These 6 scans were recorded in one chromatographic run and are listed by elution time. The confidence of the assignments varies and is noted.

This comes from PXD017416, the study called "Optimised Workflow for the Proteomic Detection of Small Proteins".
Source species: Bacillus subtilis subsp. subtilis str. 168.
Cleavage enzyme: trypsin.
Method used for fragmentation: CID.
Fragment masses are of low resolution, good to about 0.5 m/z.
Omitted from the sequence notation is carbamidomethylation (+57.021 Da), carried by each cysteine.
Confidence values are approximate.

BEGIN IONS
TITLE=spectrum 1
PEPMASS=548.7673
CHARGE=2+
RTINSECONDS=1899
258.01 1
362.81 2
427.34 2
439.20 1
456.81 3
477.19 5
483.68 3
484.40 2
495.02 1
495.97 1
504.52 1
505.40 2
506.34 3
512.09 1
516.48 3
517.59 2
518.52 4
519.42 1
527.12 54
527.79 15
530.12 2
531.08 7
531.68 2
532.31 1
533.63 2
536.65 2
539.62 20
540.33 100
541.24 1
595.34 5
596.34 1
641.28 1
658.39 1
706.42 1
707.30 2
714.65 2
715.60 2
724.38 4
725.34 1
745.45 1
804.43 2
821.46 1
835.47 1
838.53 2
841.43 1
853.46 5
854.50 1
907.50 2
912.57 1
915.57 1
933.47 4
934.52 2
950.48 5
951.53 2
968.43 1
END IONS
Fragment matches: y4 (595.34); y5 +E (724.38); y5^2 (362.81); y6 +E (853.46); b7 (950.48); b7-NH3 (933.47); prec-H2O^2 (539.62); y4+i (596.34); y5+i (725.34); y6+i (854.50); b7-NH3+i (934.52); b7+i (951.53)
Proposed sequence: [+43.0058]-SIEERYEK
Match confidence: 90%
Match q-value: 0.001
Taxon: Bacillus subtilis

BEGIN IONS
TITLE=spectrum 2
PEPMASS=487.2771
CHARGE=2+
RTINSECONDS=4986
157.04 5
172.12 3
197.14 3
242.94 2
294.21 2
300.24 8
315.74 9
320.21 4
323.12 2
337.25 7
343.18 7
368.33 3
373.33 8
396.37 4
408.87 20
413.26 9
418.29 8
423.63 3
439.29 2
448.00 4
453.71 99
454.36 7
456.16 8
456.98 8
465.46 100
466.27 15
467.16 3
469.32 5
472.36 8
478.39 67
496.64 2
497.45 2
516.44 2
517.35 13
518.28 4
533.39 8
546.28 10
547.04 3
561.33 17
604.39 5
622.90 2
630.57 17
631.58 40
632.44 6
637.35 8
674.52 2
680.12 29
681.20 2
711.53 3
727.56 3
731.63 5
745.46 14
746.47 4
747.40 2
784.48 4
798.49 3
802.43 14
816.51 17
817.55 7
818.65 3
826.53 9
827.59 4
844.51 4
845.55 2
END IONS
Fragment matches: y2 +FK (294.21); y5 +APV (561.33); y6 +I (674.52); y8 +AG (802.43); b1 +[+43.0058]-Q (172.12); b3 +AG (300.24); b4 +I (413.26); b7 +APV (680.12); prec-H2O^2 (478.39); b7+i (681.20)
Proposed sequence: [+43.0058]-QAGIAPVFK
Match confidence: 90%
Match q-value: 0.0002
Taxon: Bacillus subtilis

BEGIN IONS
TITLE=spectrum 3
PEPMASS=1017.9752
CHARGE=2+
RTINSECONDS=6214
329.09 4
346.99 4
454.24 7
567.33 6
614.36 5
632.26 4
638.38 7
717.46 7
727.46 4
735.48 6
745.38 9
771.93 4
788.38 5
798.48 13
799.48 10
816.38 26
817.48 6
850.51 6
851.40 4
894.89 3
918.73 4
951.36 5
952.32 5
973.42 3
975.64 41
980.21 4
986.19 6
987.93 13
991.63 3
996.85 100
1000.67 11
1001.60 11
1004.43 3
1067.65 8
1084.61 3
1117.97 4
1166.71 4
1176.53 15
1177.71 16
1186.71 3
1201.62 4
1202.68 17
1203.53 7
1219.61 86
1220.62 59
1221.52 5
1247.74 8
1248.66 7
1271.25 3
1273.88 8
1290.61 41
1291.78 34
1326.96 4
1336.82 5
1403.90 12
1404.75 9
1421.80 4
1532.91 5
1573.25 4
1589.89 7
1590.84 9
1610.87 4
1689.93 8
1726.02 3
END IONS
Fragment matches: y5 (735.48); y6 +D (850.51); y7 +T (951.36); y9 +PK[+43.0058] (1219.61); y10 +A (1290.61); y11 +I (1403.90); y13 +GE (1589.89); b6 (632.26); b7 +I (745.38); b8 +A (816.38); b10 +PK[+43.0058] (1084.61); b14 (1610.87); y9-H2O (1201.62); b3-H2O (329.09); b6-H2O (614.36); b7-H2O (727.46); b8-H2O (798.48); b10-NH3 (1067.65); a8 (788.38); b8+i (817.48); y6+i (851.40); y9+i (1220.62); y10+i (1291.78); y11+i (1404.75)
Proposed sequence: CSVVGEIAPK[+43.0058]TDFYDYK
Match confidence: 90%
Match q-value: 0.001

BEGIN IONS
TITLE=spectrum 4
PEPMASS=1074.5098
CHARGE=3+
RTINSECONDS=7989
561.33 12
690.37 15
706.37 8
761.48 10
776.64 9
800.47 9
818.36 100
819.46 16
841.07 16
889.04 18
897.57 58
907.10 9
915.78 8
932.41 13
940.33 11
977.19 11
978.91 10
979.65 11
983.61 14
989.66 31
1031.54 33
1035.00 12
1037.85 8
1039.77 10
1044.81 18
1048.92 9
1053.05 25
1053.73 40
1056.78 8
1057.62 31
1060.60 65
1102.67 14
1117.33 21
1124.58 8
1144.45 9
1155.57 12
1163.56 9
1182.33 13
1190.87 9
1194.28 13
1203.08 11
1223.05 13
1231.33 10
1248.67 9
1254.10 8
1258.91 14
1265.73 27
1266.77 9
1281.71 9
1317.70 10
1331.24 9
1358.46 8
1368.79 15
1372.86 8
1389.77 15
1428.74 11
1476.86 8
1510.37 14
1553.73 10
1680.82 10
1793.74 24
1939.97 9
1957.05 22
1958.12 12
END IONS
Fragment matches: y6 (561.33); y7 +E (690.37); y8 +A (761.48); y9 +G (818.36); y10 +K[+43.0058] (989.66); y11 +I (1102.67); y12 +Y (1265.73); y13 +Y (1428.74); y24^2 (1368.79); b8 (940.33); b10 +SQ (1155.57); b12 +YA (1389.77); b14 +YQ (1680.82); b14^2 (841.07); b15 +L (1793.74); b15^2 (897.57); b16 +Y (1957.05); b16^2 (978.91); b17^2 +Y (1060.60); b18^2 +I (1117.33); b20^2 +K[+43.0058]G (1231.33); b22^2 +AE (1331.24); y9-H2O (800.47); y12-NH3 (1248.67); y9+i (819.46); b16+i (1958.12)
Proposed sequence: WALDPNNESQYAYQLYYIK[+43.0058]GAEAANTGK
Match confidence: 40%

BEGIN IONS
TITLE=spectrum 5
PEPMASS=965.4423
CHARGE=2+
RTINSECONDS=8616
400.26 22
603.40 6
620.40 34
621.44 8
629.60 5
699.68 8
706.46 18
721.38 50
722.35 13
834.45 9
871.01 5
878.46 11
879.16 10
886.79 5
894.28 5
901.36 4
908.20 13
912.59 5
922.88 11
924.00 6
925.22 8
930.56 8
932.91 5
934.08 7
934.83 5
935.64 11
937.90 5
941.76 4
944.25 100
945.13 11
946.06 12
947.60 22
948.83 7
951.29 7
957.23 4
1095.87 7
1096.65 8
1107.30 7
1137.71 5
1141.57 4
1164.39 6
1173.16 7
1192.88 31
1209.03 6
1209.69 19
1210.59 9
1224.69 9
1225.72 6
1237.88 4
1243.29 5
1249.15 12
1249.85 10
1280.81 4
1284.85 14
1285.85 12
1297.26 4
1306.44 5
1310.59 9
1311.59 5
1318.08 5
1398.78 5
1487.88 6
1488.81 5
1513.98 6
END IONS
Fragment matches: y5 (620.40); y6 +T (721.38); y7 +I (834.45); y10 +TAM (1137.71); y11 +S (1224.69); y16^2 (878.46); b6 (706.46); b8 +ST (894.28); b10 +AM (1096.65); b11 +I (1209.69); b12 +T (1310.59); y5-NH3 (603.40); y8-H2O or b9-H2O (947.60); y5+i (621.44); y6+i (722.35); b11+i (1210.59); y11+i (1225.72); b12+i (1311.59)
Proposed sequence: [+43.0058]-MNFGNVSTAMITPFDNK
Match confidence: 40%

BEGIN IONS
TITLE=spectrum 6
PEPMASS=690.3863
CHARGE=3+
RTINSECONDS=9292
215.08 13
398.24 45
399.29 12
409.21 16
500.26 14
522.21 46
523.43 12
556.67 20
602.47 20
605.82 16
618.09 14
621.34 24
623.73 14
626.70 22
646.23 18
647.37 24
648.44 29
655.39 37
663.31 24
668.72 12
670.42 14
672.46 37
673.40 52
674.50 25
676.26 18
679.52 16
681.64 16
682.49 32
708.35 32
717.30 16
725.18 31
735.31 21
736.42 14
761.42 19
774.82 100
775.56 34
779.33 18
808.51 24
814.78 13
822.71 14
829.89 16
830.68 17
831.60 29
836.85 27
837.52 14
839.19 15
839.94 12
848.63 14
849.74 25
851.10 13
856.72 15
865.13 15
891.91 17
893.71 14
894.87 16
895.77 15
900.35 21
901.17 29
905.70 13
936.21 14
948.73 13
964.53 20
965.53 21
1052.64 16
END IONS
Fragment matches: y4 (398.24); y13^2 (646.23); y14^2 +A (681.64); y15^2 +S (725.18); y16^2 +V (774.82); b3 +[+43.0058]-SMF (409.21); b4 +I (522.21); b5 +V (621.34); b6 +S (708.35); b7 +A (779.33); y14-H2O^2 or b13^2 (672.46); y4+i (399.29)
Proposed sequence: [+43.0058]-SMFIVSANPLALGLLTPPGK
Match confidence: 40%